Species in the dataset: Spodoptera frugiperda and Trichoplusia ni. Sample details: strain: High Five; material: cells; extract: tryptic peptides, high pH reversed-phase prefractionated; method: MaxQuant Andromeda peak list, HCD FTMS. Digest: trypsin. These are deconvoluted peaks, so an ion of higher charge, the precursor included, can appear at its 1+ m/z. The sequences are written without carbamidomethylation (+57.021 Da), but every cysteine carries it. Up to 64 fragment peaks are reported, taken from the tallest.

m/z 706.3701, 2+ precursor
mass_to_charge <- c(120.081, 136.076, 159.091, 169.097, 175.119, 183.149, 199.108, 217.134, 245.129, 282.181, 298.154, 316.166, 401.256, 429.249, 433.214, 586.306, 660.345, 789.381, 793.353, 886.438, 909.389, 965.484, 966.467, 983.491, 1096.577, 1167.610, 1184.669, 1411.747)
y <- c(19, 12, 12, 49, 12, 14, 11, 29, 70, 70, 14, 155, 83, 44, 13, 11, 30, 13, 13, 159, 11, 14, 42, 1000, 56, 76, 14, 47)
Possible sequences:
  FPALPPENIGNSR	secure
Formula: C63H98N18O19
Precursor error: +0.1 ppm
Intensity explained: 93%
Bond coverage: 8 of 12
Taxon: Trichoplusia ni
What each peak is: 175.119 y1, 433.214 y4, 660.345 y6, 789.381 y7, 886.438 y8, 983.491 y9, 1096.577 y10, 1167.610 y11, 245.129 b2, 316.166 b3, 429.249 b4, 965.484 y9-H2O, 966.467 y9-NH3, 298.154 b3-H2O, 217.134 a2, 401.256 a4, 169.097 int(PA), 282.181 int(PAL), 120.081 imm F